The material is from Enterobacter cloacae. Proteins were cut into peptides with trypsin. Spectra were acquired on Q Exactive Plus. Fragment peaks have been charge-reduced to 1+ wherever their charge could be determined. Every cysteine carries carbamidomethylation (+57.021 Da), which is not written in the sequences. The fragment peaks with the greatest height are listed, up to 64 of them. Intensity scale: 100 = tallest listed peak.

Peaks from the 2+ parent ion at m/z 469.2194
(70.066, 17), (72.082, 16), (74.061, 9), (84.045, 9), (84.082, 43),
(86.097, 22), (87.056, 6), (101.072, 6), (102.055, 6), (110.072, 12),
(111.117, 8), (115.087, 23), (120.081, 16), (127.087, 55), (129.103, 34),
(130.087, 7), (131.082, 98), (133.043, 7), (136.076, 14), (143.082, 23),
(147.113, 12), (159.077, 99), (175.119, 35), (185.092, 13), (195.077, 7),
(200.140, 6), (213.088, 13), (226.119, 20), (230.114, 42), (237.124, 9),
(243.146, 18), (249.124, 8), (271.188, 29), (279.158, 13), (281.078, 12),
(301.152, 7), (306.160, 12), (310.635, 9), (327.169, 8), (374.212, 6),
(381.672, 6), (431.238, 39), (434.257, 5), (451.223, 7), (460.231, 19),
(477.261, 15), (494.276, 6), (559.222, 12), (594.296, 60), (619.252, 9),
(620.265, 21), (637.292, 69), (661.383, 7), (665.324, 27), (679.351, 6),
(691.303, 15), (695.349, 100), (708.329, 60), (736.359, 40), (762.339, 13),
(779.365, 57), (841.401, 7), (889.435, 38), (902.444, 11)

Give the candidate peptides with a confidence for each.
SAAACK(carb)MR (prob. 0.90)

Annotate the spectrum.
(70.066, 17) ?, (72.082, 16) ?, (74.061, 9) ?, (84.045, 9) ?, (84.082, 43) ?,
(86.097, 22) ?, (87.056, 6) ?, (101.072, 6) ?, (102.055, 6) ?, (110.072, 12) ?,
(111.117, 8) ?, (115.087, 23) ?, (120.081, 16) ?, (127.087, 55) ?, (129.103, 34) ?,
(130.087, 7) ?, (131.082, 98) a2, (133.043, 7) imm C(cam), (136.076, 14) ?, (143.082, 23) ?,
(147.113, 12) ?, (159.077, 99) b2, (175.119, 35) y1, (185.092, 13) ?, (195.077, 7) ?,
(200.140, 6) ?, (213.088, 13) ?, (226.119, 20) ?, (230.114, 42) b3, (237.124, 9) ?,
(243.146, 18) ?, (249.124, 8) ?, (271.188, 29) ?, (279.158, 13) ?, (281.078, 12) ?,
(301.152, 7) b4, (306.160, 12) y2, (310.635, 9) y4-NH3++, (327.169, 8) ?, (374.212, 6) ?,
(381.672, 6) y6-NH3++, (431.238, 39) ?, (434.257, 5) ?, (451.223, 7) ?, (460.231, 19) ?,
(477.261, 15) y3, (494.276, 6) ?, (559.222, 12) ?, (594.296, 60) ?, (619.252, 9) ?,
(620.265, 21) y4-NH3, (637.292, 69) y4, (661.383, 7) ?, (665.324, 27) ?, (679.351, 6) ?,
(691.303, 15) y5-NH3, (695.349, 100) ?, (708.329, 60) y5, (736.359, 40) ?, (762.339, 13) y6-NH3,
(779.365, 57) y6, (841.401, 7) ?, (889.435, 38) ?, (902.444, 11) ?

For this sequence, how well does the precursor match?
Expected m/z 469.2208; deviation -2.9 ppm.

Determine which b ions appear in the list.
b2, b3 and b4.

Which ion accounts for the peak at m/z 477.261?
You are looking at y3 at m/z 477.261, which corresponds to the last 3 residues (KMR), charge 1+.

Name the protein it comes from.
NADP-dependent malic enzyme (DP202_01550, A0A330GL58), residues 642 to 649; number of other genes with the same peptide: 8.